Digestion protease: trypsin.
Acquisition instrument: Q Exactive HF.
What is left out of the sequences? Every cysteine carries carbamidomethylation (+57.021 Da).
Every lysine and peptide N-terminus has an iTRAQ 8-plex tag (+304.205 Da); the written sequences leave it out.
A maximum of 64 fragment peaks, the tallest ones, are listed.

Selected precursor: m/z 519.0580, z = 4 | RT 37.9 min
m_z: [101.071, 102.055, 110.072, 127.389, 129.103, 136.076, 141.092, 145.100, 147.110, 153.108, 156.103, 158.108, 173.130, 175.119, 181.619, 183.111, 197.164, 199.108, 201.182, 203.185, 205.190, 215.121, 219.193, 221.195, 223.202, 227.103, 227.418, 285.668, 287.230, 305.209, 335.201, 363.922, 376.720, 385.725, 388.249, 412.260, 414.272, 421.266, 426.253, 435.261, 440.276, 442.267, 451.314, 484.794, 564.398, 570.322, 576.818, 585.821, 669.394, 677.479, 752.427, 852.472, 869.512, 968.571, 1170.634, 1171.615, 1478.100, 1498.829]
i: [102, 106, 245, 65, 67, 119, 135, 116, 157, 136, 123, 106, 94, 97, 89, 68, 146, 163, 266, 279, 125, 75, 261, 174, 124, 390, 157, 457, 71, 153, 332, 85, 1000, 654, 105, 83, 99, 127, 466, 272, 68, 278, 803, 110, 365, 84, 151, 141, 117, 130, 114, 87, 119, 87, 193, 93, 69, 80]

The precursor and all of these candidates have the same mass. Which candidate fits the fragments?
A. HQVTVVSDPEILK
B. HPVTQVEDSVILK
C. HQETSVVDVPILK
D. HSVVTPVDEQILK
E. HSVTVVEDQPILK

A, which is HQVTVVSDPEILK.

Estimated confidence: very high
Peak assignments:
101.071 → Imm-Q
102.055 → Imm-E
110.072 → Imm-H
199.108 → int. PE-CO
227.103 → int. PE
285.668 → b2²⁺
305.209 → whole tag
335.201 → b3²⁺
376.720 → b4-H2O²⁺
385.725 → b4²⁺
414.272 → a1
426.253 → b5-H2O²⁺
435.261 → b5²⁺
442.267 → b1
451.314 → y1
484.794 → b6²⁺
564.398 → y2
570.322 → b2
576.818 → b8-H2O²⁺
585.821 → b8²⁺
669.394 → b3
677.479 → y3
752.427 → b4-H2O
852.472 → b5-NH3
869.512 → b5
968.571 → b6
1170.634 → b8